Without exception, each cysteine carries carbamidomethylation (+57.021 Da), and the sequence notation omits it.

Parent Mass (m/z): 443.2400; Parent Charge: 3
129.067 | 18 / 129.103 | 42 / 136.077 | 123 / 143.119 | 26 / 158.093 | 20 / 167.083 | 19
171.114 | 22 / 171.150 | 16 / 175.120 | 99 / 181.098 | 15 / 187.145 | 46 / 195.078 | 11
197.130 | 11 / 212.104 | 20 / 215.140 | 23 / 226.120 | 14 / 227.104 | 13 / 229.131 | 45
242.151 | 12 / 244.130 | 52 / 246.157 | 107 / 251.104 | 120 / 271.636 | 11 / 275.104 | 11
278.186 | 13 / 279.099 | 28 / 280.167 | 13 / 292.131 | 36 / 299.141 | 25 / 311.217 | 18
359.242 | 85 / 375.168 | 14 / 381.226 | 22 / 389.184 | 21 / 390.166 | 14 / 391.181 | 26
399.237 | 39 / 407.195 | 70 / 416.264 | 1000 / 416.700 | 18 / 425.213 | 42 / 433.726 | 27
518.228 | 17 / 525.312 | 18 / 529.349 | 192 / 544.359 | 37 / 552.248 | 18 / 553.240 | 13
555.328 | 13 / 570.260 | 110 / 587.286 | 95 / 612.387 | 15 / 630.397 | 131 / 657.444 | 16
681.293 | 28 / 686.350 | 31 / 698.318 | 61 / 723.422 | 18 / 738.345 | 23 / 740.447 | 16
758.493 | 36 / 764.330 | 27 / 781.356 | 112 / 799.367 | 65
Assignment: KDYYQTLGLAR
Confidence in the match: firm, 99%
Modifications: none
Elemental formula: C60H94N16O18
Precursor mass error: +3.7 ppm
From protein: DnaJ homolog subfamily B member 1 (DNAJB1, P25685)
Position in protein: 3-13
Observed mass: 1326.698 Da
Labelled peaks: [(416.264, "y(4)"), (529.349, "y(5)"), (630.397, "y(6)"), (136.077, "immonium Y"), (251.104, "internal DY-CO"), (781.356, "b(6)-H2O"), (570.260, "b(4)"), (246.157, "y(2)"), (175.120, "y(1)"), (359.242, "y(3)"), (407.195, "b(3)"), (799.367, "b(6)"), (698.318, "b(5)"), (244.130, "b(2)"), (187.145, "internal TL-CO"), (229.131, "y(2)-NH3"), (399.237, "y(4)-NH3"), (292.131, "internal YQ"), (681.293, "b(5)-NH3"), (279.099, "internal DY"), (391.181, "b(6)-H2O++"), (143.119, "internal LG-CO"), (215.140, "internal TL"), (171.114, "internal LG"), (389.184, "b(3)-H2O"), (158.093, "y(1)-NH3"), (552.248, "b(4)-H2O"), (740.447, "y(7)-H2O"), (612.387, "y(6)-H2O"), (226.120, "b(2)-H2O"), (390.166, "b(3)-NH3"), (227.104, "b(2)-NH3"), (242.151, "internal GLA"), (197.130, "internal TL-H2O")]

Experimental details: The sample under study is from Homo sapiens. Peptide fragmentation: HCD.